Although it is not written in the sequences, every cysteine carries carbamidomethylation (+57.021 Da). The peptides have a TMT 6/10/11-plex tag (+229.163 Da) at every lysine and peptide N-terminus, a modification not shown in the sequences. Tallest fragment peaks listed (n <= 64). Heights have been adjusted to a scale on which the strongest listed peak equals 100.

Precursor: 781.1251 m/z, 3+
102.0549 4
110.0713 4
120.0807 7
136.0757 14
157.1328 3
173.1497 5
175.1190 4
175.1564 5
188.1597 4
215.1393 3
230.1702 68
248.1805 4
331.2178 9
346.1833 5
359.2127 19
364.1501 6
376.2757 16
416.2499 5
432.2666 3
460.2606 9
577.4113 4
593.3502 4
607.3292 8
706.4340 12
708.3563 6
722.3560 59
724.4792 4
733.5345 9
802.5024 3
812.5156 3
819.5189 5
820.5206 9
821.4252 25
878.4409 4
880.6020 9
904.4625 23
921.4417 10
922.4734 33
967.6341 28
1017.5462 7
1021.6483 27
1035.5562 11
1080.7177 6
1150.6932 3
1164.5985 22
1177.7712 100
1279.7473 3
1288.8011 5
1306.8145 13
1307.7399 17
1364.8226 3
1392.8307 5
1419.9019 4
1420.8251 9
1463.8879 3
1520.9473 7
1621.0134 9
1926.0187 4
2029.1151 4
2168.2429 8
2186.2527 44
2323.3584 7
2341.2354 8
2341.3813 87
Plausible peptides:
1) ETFDVTLEPLSFKK (99%)
Modifications: only the fixed ones | Chemical formula: C101[13C]12H180N19[15N]3O30 | Matched intensity: 59% | Bond coverage: 13 of 13 | Source protein: Coagulation factor XIII A chain (F13A1, P00488) | Precursor neutral mass: 2340.353 Da | Order taken from the database: none
Labelled peaks: immonium E at 102.0549 | immonium F at 120.0807 | int TL at 215.1393 | cleaved tag at 230.1702 | a1 at 331.2178 | b1 at 359.2127 | int TFD at 364.1501 | y1 at 376.2757 | a2 at 432.2666 | b2 at 460.2606 | b3 at 607.3292 | b4 at 722.3560 | y2 at 733.5345 | int PLSFK at 802.5024 | b5 at 821.4252 | y3 at 880.6020 | b6-H2O at 904.4625 | b6 at 922.4734 | y4 at 967.6341 | b7-H2O at 1017.5462 | b7 at 1035.5562 | y5 at 1080.7177 | b8 at 1164.5985 | y6 at 1177.7712 | y7-H2O at 1288.8011 | y7 at 1306.8145 | y8 at 1419.9019 | y9 at 1520.9473

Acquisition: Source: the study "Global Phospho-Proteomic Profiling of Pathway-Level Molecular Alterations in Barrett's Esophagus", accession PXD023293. The analysed material came from Homo sapiens. The sample: material: esophageal biopsy; multiplexed: Barrett's esophagus, paired adjacent normal and non-Barrett's control biopsies. The digesting enzyme was trypsin. The instrument used was Q Exactive HF-X. Where isotope peaks gave a fragment's charge, it was converted to its singly charged m/z.